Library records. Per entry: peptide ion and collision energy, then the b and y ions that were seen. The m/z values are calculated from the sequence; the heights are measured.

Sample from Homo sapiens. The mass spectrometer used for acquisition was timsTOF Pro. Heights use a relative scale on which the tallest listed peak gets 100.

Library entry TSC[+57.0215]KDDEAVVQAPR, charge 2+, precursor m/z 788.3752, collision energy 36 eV
mass:343.209, intensity:100, id:y3; mass:477.213, intensity:66, id:b4; mass:272.172, intensity:64, id:y2; mass:907.346, intensity:51, id:b8; mass:669.404, intensity:36, id:y6; mass:471.267, intensity:34, id:y4; mass:1227.633, intensity:30, id:y11; mass:1006.415, intensity:14, id:b9
mass:570.336, intensity:13, id:y5; mass:740.441, intensity:13, id:y7; mass:592.240, intensity:12, id:b5; mass:707.266, intensity:12, id:b6; mass:869.484, intensity:12, id:y8; mass:1105.483, intensity:12, id:b10

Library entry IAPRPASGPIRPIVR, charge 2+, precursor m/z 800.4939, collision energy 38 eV
mass:1162.705, intensity:100, id:y11; mass:438.282, intensity:88, id:b4; mass:1116.664, intensity:61, id:b11; mass:606.372, intensity:57, id:b6; mass:640.425, intensity:39, id:y5; mass:907.584, intensity:33, id:y8; mass:847.478, intensity:29, id:b9

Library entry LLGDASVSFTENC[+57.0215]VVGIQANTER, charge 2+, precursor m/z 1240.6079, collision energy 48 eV
mass:831.432, intensity:100, id:y7; mass:890.462, intensity:75, id:b9; mass:718.348, intensity:73, id:y6; mass:888.453, intensity:69, id:y8; mass:557.293, intensity:67, id:b6; mass:1086.590, intensity:59, id:y10; mass:656.361, intensity:56, id:b7; mass:1592.762, intensity:54, id:b15
mass:987.522, intensity:50, id:y9; mass:399.224, intensity:47, id:b4; mass:1234.595, intensity:47, id:b12; mass:405.209, intensity:35, id:y3; mass:991.509, intensity:33, id:b10; mass:519.252, intensity:32, id:y4; mass:1120.552, intensity:32, id:b11; mass:470.261, intensity:27, id:b5
mass:1246.621, intensity:25, id:y11; mass:304.162, intensity:20, id:y2; mass:1394.626, intensity:11, id:b13; mass:590.289, intensity:9, id:y5; mass:743.393, intensity:9, id:b8